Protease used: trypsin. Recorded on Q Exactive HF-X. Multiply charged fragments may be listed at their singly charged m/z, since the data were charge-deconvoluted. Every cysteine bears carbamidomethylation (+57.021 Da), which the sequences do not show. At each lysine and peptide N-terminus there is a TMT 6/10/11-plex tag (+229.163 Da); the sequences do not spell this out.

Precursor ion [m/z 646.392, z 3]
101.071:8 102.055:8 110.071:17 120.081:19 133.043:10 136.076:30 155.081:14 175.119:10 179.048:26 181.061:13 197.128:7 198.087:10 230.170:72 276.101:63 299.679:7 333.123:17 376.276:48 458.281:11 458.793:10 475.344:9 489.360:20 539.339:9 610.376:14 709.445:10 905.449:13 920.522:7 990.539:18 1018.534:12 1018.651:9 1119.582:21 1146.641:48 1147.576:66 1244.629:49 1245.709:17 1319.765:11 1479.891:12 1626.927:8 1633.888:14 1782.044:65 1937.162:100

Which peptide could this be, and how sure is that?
{"LDTFGRPVIVAYK": "99%"}

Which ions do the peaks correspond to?
120.081 Imm-F | 136.076 Imm-Y | 230.170 whole tag | 376.276 y1 | 458.281 b2 | 539.339 y2 | 610.376 y3 | 709.445 y4 | 1018.651 y7 | 1479.891 y11 | 1937.162 prec

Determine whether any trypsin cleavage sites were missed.
No missed sites.

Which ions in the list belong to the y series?
y1, y2, y3, y4, y7 and y11.

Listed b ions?
b2.

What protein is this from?
Dolichyl-diphosphooligosaccharide--protein glycosyltransferase subunit 1 (RPN1, P04843), residues 401 to 413.